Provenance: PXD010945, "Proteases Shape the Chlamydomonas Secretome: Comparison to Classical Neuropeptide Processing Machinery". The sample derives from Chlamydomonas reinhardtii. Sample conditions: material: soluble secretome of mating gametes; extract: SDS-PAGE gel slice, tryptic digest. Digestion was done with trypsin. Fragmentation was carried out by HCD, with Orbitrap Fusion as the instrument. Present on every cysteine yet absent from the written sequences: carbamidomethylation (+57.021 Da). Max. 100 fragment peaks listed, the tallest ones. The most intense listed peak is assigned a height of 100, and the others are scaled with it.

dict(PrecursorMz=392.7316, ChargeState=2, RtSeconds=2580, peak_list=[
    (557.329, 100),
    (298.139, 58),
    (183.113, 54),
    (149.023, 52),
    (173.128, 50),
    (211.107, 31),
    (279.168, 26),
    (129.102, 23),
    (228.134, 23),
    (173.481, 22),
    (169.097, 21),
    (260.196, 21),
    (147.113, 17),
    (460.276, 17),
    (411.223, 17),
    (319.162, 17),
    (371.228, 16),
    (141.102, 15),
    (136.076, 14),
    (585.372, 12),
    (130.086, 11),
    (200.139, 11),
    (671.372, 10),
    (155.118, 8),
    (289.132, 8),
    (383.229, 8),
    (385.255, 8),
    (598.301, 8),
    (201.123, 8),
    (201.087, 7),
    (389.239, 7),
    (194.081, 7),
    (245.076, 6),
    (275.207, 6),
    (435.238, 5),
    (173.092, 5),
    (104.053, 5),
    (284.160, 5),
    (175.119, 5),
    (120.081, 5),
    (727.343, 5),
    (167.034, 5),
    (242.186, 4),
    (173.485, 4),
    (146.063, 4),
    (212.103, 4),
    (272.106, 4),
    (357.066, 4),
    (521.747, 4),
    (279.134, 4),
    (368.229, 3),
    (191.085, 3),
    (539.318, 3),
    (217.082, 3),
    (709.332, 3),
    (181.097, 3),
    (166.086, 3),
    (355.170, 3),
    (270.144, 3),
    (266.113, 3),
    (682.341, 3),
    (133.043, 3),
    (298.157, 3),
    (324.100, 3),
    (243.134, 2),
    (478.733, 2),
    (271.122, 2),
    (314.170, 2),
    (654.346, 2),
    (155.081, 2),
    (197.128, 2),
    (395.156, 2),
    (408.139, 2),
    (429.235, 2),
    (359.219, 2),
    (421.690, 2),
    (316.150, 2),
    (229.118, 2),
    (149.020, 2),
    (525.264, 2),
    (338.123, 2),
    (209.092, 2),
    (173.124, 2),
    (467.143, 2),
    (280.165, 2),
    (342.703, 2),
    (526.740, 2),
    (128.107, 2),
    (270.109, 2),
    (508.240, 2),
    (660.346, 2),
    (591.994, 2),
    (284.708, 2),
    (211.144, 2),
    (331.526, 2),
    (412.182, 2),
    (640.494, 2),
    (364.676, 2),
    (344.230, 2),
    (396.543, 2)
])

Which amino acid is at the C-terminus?
Lysine, written K.

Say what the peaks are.
557.329 [y5] | 298.139 [int(PAE)] | 211.107 [b2-NH3] | 279.168 [y5^2] | 129.102 [y1-H2O] | 228.134 [b2] | 260.196 [y2] | 147.113 [y1] | 460.276 [y4] | 411.223 [int(PAEL)] | 371.228 [y3-H2O] | 130.086 [y1-NH3] | 200.139 [a2] | 671.372 [y6] | 389.239 [y3] | 242.186 [y2-H2O] | 539.318 [y5-H2O] | 314.170 [int(AEL)] | 654.346 [y6-NH3] | 525.264 [b5] | 508.240 [b5-NH3] | 412.182 [int(NPAE)]

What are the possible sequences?
1. LNPAELK | firm, 99%